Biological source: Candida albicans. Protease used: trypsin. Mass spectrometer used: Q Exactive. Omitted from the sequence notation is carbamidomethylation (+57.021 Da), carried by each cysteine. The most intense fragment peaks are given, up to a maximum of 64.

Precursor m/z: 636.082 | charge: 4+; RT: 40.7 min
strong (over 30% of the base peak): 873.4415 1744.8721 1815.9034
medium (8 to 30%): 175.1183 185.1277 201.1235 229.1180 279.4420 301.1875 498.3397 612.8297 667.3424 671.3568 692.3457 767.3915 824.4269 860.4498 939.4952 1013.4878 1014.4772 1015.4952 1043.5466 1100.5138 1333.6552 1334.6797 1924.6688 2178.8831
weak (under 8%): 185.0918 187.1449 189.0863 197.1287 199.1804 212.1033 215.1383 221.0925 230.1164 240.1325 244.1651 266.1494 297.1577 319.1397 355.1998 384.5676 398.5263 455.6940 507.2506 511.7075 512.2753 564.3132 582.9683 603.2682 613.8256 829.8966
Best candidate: VEITSPVAPNSISEEKEDKLAER
Confidence: 90%
Lower-ranked matches: none in contention
Molecular formula: C108H181N29O41
Explained intensity: 52%
Cleavages seen: 9 of 22
Species: Candida albicans
Residues the ladder does not order: V1-E2, I3-S5, P6-V7, S11-I12, S13-K16, E17-E22
Interpreted peaks: 175.1183 -> y1 | 185.0918 -> SP internal | 185.1277 -> LA internal | 187.1449 -> IT-CO internal | 189.0863 -> TS internal | 197.1287 -> PV internal | 201.1235 -> a2 | 212.1033 -> PN internal | 215.1383 -> IT internal | 229.1180 -> b2 | 355.1998 -> SPVA internal | 512.2753 -> b5-H2O | 667.3424 -> y11^2 | 671.3568 -> y18^3 | 767.3915 -> y13^2 | 824.4269 -> y14^2 | 860.4498 -> y7 | 1333.6552 -> y11 | 1744.8721 -> y15 | 1815.9034 -> y16